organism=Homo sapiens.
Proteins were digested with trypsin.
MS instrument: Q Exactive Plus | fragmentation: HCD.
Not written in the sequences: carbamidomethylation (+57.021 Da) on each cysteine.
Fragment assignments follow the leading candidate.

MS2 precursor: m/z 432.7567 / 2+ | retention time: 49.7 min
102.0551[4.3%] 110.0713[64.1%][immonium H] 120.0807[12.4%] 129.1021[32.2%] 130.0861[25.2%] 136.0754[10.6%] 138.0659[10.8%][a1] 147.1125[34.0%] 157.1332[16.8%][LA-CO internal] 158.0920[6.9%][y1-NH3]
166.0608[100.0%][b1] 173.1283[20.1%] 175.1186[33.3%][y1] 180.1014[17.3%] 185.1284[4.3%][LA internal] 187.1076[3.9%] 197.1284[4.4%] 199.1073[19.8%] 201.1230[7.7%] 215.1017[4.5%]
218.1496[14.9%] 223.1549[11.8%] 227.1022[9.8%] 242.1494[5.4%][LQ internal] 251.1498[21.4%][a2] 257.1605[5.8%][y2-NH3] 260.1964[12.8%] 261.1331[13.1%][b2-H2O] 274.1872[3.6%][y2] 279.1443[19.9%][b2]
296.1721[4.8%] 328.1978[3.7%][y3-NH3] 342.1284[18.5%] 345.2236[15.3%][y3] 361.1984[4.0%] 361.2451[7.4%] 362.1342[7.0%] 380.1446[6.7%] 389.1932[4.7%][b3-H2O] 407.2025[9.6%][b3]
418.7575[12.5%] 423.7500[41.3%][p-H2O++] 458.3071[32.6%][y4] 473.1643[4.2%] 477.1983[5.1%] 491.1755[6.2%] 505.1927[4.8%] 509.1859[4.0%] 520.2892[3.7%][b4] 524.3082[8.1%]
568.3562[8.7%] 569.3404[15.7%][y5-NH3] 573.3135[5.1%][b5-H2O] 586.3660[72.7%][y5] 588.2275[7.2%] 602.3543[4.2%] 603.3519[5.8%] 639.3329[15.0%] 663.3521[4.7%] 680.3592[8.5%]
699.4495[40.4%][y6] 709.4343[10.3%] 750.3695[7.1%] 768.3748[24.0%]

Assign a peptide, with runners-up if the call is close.
[Formyl]-HLQLAVR
Confidence: highly likely
Lower-ranked matches: nothing close

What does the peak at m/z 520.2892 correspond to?
The m/z 520.2892 peak is b4, meaning the first 4 residues (HLQL), charge 1+.

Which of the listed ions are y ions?
y1, y2, y3, y4, y5 and y6.

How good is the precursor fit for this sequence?
From the calculated m/z, 432.7561, an error of +1.3 ppm follows.